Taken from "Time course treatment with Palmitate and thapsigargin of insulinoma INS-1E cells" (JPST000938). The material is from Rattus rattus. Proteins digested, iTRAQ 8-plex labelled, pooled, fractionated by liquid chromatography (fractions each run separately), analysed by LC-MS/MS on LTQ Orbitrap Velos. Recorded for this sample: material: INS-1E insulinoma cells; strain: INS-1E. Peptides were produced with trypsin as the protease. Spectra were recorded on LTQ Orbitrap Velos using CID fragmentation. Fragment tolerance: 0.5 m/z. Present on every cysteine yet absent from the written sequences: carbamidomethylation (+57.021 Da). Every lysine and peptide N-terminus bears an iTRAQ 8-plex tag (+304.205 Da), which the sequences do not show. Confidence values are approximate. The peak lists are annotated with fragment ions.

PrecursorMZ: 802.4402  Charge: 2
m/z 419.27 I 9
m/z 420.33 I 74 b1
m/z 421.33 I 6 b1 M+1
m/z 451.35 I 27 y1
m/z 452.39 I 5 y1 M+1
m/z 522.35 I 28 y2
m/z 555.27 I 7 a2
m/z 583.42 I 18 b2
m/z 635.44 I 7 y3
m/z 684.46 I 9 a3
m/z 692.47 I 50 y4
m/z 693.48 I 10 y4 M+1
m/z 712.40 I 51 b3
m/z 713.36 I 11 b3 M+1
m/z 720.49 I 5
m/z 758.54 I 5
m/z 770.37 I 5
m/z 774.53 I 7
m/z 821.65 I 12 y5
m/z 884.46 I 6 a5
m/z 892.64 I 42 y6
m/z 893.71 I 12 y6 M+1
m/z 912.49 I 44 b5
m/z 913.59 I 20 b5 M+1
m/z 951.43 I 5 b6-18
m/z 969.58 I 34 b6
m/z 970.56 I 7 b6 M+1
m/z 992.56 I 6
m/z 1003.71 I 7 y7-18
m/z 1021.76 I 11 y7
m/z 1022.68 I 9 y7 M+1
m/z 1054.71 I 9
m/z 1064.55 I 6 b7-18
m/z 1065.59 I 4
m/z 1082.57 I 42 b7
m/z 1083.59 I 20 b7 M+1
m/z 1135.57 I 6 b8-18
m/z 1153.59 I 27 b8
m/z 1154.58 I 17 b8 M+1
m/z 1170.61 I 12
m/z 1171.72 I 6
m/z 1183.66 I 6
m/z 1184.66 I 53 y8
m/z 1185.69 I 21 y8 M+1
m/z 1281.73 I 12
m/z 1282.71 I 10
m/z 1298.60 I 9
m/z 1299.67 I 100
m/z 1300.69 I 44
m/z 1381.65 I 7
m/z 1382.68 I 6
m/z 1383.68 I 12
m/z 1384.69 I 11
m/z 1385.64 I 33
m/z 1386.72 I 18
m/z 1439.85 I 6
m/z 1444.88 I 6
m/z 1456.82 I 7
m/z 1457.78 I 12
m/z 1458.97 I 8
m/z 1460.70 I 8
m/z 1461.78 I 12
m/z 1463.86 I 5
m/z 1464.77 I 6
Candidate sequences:
- DYEAEGIAK, 0.99
Modified residues: only the fixed ones
Molecular formula: C57[13C]14H114N16[15N]2O23
Monoisotopic mass: 1602.8715 Da
Precursor error: -3.5 ppm
Matched intensity: 63%
Backbone bonds with an ion: 8 of 8
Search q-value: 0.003
Source protein: Methylcrotonoyl-CoA carboxylase beta chain, mitochondrial (Mccc2, Q5XIT9)